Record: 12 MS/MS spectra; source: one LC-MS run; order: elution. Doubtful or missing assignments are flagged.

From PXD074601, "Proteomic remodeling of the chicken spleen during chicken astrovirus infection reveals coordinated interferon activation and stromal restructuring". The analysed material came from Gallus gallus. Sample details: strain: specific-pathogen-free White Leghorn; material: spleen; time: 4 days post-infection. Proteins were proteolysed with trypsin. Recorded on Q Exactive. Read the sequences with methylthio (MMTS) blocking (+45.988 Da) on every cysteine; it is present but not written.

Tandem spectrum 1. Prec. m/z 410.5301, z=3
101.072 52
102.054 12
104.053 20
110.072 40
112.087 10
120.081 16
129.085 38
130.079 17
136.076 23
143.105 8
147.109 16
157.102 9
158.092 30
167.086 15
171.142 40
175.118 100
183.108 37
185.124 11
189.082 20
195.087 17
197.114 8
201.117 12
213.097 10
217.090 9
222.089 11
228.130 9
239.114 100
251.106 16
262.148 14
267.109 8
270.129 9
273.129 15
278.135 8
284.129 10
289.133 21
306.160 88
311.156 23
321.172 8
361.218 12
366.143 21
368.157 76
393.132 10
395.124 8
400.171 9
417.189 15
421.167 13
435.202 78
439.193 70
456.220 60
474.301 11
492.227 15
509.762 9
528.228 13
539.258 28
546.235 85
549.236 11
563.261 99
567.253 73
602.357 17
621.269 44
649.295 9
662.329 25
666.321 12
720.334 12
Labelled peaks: {"y1": 175.12, "y2": 306.16, "y3": 435.20, "y4": 563.26, "y5": 662.33, "b2": 239.11, "b3": 368.16, "b4": 439.19, "b5": 567.25, "b5^2": 284.13, "b6": 666.32, "y1-NH3": 158.09, "y2-NH3": 289.13, "y3-H2O": 417.19, "y4-NH3": 546.24, "y4-H2O^2": 273.13, "b6-NH3": 649.30, "a5": 539.26, "int HE": 267.11, "immonium Q": 101.07, "immonium E": 102.05, "immonium M": 104.05, "immonium H": 110.07, "immonium R-NH3": 112.09}
Best match: THEAQVQEMR via the M+1 peak
Confidence: 99%

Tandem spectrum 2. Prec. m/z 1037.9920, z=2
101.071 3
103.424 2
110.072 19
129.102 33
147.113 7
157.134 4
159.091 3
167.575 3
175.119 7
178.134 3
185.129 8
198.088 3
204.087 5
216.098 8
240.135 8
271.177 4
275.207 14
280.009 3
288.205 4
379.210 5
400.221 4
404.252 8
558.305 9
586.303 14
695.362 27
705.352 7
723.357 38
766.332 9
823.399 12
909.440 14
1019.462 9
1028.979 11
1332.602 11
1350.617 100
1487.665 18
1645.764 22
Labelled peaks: {"y1": 147.11, "y2": 275.21, "y3": 404.25, "y11": 1350.62, "y12": 1487.67, "b2": 185.13, "b4": 400.22, "b5": 586.30, "b6": 723.36, "y1-H2O": 129.10, "y11-H2O": 1332.60, "b6-H2O": 705.35, "a2": 157.13, "a5": 558.31, "a6": 695.36, "int SQ-H2O": 198.09, "int SQ": 216.10, "immonium Q": 101.07, "immonium H": 110.07, "immonium W": 159.09}
Best match: LASQWHPDNFQSEEEKK via the M+2 peak
Confidence: 90%

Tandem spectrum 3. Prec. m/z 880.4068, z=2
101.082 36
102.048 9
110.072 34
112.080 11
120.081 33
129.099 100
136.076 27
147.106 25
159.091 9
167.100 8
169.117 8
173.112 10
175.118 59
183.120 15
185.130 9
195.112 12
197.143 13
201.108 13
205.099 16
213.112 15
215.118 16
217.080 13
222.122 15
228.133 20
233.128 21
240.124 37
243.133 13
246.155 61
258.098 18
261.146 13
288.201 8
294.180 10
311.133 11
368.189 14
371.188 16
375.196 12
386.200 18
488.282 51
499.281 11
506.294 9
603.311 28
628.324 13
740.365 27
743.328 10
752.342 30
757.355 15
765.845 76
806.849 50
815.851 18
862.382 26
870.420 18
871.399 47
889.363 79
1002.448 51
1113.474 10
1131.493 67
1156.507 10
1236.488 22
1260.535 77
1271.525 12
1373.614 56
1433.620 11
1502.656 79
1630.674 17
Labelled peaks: {"y1": 175.12, "y2": 246.16, "y3": 375.20, "y4": 488.28, "y5": 603.31, "y6": 740.37, "y7": 889.36, "y8": 1002.45, "y9": 1131.49, "y10": 1260.54, "y11": 1373.61, "y12": 1502.66, "y13^2": 815.85, "b3": 386.20, "b4": 499.28, "b5": 628.32, "b9": 1156.51, "b10": 1271.53, "y9-H2O": 1113.47, "y12-NH3^2": 743.33, "y13-H2O^2": 806.85, "b3-H2O": 368.19, "precursor-NH3^2": 871.40, "int EL": 243.13, "int QEL": 371.19, "immonium H": 110.07}
Best match: KQELEEICHDLEAR via the M+1 peak
Confidence: 90%

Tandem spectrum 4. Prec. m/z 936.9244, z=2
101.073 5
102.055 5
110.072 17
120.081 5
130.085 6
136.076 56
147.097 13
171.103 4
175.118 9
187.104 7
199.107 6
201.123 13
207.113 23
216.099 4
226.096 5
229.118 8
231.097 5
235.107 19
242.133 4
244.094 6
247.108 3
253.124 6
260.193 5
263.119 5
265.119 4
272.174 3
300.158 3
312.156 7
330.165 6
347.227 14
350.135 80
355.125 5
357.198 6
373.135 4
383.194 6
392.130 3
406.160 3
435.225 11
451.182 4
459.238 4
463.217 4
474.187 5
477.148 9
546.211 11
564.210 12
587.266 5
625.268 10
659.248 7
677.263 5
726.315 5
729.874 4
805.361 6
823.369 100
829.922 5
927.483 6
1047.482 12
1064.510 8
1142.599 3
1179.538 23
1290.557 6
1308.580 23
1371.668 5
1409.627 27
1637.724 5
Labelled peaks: {"y3": 347.23, "y5": 625.27, "y6": 726.32, "y7": 823.37, "y9": 1064.51, "y10": 1179.54, "y11": 1308.58, "y12": 1409.63, "y14": 1637.72, "b2": 235.11, "b3": 350.14, "b4": 463.22, "y1-NH3": 130.09, "y7-H2O": 805.36, "y9-NH3": 1047.48, "y11-H2O": 1290.56, "a2": 207.11, "a4": 435.23, "int PT": 199.11, "int SL": 201.12, "int DQ-CO": 216.10, "int DL": 229.12, "int TE": 231.10, "int DQ": 244.09, "int ADL": 300.16, "int DLT-H2O": 312.16, "int DLT": 330.17, "int EDQ-H2O": 355.13, "int EDQ": 373.14, "int PTCE": 477.15, "int PTCESL": 677.26, "immonium E": 102.06, "immonium Y": 136.08}
Best match: YADLTEDQLPTCESLK via the M+1 peak
Confidence: 99%

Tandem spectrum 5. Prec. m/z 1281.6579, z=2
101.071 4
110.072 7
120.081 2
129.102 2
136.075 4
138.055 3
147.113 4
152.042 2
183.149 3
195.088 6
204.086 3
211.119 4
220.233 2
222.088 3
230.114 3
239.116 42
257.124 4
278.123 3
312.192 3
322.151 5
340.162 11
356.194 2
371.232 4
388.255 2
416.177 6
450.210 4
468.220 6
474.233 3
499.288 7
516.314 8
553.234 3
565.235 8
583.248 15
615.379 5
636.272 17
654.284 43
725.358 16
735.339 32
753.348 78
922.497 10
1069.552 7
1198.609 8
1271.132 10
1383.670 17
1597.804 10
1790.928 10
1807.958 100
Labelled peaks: {"y1": 147.11, "y3": 388.26, "y4": 516.31, "y5": 615.38, "y8": 922.50, "y10": 1198.61, "y16": 1807.96, "b2": 239.12, "b3": 340.16, "b4": 468.22, "b5": 583.25, "b6": 654.28, "b7": 753.35, "y1-H2O": 129.10, "y3-NH3": 371.23, "y4-NH3": 499.29, "y16-NH3": 1790.93, "b3-H2O": 322.15, "b4-H2O": 450.21, "b5-H2O": 565.24, "b6-H2O": 636.27, "b7-H2O": 735.34, "a2": 211.12, "a7": 725.36, "int TQ": 230.11, "int QQ": 257.12, "int PLT": 312.19, "int VQQ": 356.19, "int TQDA": 416.18, "immonium Q": 101.07, "immonium H": 110.07, "immonium F": 120.08, "immonium Y": 136.08}
Best match: THTQDAVPLTLGQEFSGYVQQIK via the M+2 peak
Confidence: 99%

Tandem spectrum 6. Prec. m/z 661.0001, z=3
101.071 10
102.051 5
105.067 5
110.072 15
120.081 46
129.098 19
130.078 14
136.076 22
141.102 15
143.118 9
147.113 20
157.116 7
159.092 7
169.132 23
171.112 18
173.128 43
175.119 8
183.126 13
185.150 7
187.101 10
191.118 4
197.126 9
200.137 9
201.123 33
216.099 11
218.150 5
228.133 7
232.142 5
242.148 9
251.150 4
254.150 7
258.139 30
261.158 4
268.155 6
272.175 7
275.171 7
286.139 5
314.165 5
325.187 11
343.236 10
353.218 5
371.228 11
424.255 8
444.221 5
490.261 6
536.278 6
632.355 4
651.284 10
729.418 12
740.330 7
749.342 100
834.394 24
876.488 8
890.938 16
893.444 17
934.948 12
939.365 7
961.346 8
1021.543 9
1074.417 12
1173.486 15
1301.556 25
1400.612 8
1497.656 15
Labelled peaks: {"y1": 147.11, "y2": 218.15, "y3": 275.17, "y5": 490.26, "y9": 961.35, "y13": 1301.56, "y13^2": 651.28, "y14": 1400.61, "y15^2": 749.34, "y17^2": 834.39, "y18^2": 890.94, "b2": 201.12, "b4": 371.23, "y2-H2O": 200.14, "y15-H2O^2": 740.33, "b4-H2O": 353.22, "a2": 173.13, "a4": 343.24, "int LG-CO": 143.12, "int PV-CO": 169.13, "int LG": 171.11, "int PV": 197.13, "int NT": 216.10, "int IN": 228.13, "int PVG": 254.15, "int PVGA": 325.19, "int PVGAV": 424.26}
Best match: ISLGLPVGAVINCADNTGAK + a sodium ion in place of a proton (+21.982 Da) (site open)
Confidence: 90%

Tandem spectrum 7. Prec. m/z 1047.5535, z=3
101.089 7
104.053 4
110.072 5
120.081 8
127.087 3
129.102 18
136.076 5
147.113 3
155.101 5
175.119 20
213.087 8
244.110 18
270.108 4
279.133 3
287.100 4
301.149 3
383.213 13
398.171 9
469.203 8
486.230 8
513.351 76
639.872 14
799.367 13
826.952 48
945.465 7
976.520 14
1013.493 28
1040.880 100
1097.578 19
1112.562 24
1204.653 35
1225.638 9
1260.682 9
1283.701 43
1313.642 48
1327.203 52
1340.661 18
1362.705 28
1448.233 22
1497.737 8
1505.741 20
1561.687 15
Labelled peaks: {"y1": 175.12, "y4": 513.35, "y14^2": 826.95, "y17^2": 976.52, "y19^2": 1097.58, "y21^2": 1204.65, "y23^2": 1283.70, "y24^2": 1327.20, "y25^2": 1362.71, "y27^2": 1448.23, "y28^2": 1505.74, "b3": 301.15, "b5": 486.23, "b10": 945.47, "b25^2": 1313.64, "y11-NH3": 1260.68, "b4-NH3": 398.17, "b5-NH3": 469.20, "precursor-H2O^3": 1040.88, "int DGN": 287.10}
Best match: KDGNASGTTLLEALDCILPPTRPTDKPLR via the M+2 peak
Confidence: 90%

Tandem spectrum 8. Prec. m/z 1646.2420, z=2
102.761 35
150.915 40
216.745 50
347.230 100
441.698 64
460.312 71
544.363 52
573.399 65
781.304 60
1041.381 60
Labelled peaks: {"y3": 347.23, "y4": 460.31, "y5": 573.40}
Best match: EAESCDCLQGFQLTHSLGGGTGSGMGTLLISK via the M+2 peak
Confidence: 60%

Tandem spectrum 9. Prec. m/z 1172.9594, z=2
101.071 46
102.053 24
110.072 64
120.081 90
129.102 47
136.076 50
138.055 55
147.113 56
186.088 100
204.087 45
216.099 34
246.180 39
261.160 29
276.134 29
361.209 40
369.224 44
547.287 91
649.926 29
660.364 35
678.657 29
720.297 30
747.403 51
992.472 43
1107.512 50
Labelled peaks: {"y1": 147.11, "y2": 246.18, "y3": 361.21, "y4": 547.29, "y5": 660.36, "y6": 747.40, "y10": 1107.51, "b2": 186.09, "y1-H2O": 129.10, "int SQ": 216.10, "int QF": 276.13, "immonium Q": 101.07, "immonium F": 120.08}
Best match: ANCSQFCTTGMDGGMSIWDVK via the M+2 peak
Confidence: 90%

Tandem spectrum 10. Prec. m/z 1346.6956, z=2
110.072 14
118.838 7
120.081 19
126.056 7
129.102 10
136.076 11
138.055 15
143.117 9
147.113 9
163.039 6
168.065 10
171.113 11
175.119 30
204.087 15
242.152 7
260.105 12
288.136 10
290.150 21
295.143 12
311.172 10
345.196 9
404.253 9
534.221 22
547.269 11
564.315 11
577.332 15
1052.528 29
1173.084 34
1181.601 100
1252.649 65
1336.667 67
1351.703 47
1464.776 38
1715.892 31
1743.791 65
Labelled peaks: {"y1": 175.12, "y5": 577.33, "y10": 1052.53, "y12": 1252.65, "y13": 1351.70, "y14": 1464.78, "y16": 1715.89, "y22^2": 1181.60, "y22-NH3^2": 1173.08, "b3-H2O": 311.17, "precursor-H2O^2": 1336.67, "immonium H": 110.07, "immonium Y": 136.08}
Best match: LTNPTYGDLNHLVSLTMSGVTTSLR via the M+2 peak
Confidence: 90%

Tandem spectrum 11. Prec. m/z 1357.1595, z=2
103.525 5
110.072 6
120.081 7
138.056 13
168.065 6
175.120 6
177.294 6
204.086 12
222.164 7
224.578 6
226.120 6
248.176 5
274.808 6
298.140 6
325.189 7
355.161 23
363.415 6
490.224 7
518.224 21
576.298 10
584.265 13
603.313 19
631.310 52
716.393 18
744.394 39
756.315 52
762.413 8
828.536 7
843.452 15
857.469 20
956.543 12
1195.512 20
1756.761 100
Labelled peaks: {"y1": 175.12, "y4": 584.27, "y6": 756.32, "y10": 1195.51, "y15": 1756.76, "b6": 631.31, "b7": 744.39, "b8": 857.47, "b9": 956.54, "a6": 603.31, "a7": 716.39, "int PAG": 226.12, "int PNL": 325.19, "int PAGE": 355.16, "int PAGEY": 518.22, "immonium F": 120.08}
Best match: LPAGEYIIVPSTFEPNLN(+0.98)GDFCLR via the M+1 peak
Confidence: 85%

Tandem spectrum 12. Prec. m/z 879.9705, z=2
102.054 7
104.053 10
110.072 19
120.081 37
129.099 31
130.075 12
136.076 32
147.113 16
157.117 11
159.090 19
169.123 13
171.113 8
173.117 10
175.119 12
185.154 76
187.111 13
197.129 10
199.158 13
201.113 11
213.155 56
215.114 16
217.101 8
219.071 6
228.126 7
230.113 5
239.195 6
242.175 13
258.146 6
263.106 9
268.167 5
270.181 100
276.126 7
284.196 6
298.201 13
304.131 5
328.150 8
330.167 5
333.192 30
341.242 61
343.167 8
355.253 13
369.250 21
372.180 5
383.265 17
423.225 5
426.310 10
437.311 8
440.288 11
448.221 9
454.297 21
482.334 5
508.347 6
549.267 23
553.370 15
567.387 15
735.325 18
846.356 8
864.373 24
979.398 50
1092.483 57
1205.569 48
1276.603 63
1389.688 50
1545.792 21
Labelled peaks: {"y1": 147.11, "y2": 333.19, "y3": 448.22, "y4": 549.27, "y6": 735.33, "y7": 864.37, "y8": 979.40, "y9": 1092.48, "y10": 1205.57, "y11": 1276.60, "y12": 1389.69, "y14": 1545.79, "b3": 270.18, "b4": 369.25, "b5": 482.33, "b6": 553.37, "y7-H2O": 846.36, "int LG": 171.11, "int VLA": 284.20, "int LGVL": 383.27, "immonium E": 102.05, "immonium W": 159.09}
Best match: VLGVLALLDEGETDWK via the M+1 peak
Confidence: 99%